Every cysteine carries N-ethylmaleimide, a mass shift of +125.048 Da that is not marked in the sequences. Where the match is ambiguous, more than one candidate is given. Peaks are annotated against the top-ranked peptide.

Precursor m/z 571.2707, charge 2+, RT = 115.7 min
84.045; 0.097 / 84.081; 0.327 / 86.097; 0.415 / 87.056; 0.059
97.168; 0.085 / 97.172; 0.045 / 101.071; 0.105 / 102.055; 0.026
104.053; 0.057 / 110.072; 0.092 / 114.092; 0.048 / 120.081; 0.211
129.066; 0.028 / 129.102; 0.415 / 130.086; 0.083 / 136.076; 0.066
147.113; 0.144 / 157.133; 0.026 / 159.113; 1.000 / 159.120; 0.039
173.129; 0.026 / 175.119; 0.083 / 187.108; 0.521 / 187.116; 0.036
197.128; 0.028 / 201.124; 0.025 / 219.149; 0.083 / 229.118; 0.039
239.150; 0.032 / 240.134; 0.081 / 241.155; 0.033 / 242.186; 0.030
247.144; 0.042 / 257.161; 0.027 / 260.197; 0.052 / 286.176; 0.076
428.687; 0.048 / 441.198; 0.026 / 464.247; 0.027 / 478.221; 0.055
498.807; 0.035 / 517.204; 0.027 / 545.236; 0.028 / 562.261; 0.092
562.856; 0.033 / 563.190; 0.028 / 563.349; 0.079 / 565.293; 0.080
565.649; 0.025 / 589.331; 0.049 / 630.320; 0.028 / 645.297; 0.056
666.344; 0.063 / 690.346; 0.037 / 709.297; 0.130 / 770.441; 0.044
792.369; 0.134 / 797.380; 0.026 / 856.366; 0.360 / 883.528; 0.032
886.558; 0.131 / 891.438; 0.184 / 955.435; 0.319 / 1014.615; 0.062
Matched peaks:
84.081	imm K-NH3
87.056	imm N
104.053	imm M
120.081	imm F
129.102	y1-H2O
130.086	y1-NH3
147.113	y1
159.113	a2
187.108	b2
219.149	int(VF-CO)
247.144	int(VF)
286.176	b3
428.687	y6++
478.221	y7++
545.236	y4-NH3
562.261	y4
563.190	int(M[+15.9949]NWD)
645.297	y5-CH4SO
709.297	y5
792.369	y6-CH4SO
856.366	y6
891.438	y7-CH4SO
955.435	y7
Peptide: SVVFM[+15.9949]NWDK [confident, 99%]
Elemental formula: C52H76N12O15S | Calculated monoisotopic mass: 1140.5274 Da | Precursor mass error: -0.5 ppm | Bond coverage: 5 of 8 | Protein's organism: Drosophila melanogaster | Stretches of unproven order: S1-V2, N6-D8

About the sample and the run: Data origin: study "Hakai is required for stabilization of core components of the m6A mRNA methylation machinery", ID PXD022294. The material is from Drosophila melanogaster. Recorded for this sample: strain: S2R+; material: cells; genotype: control knockdown (lacZ dsRNA). Proteins were cut into peptides with trypsin. The instrument in this experiment was Q Exactive Plus; ions were fragmented by HCD.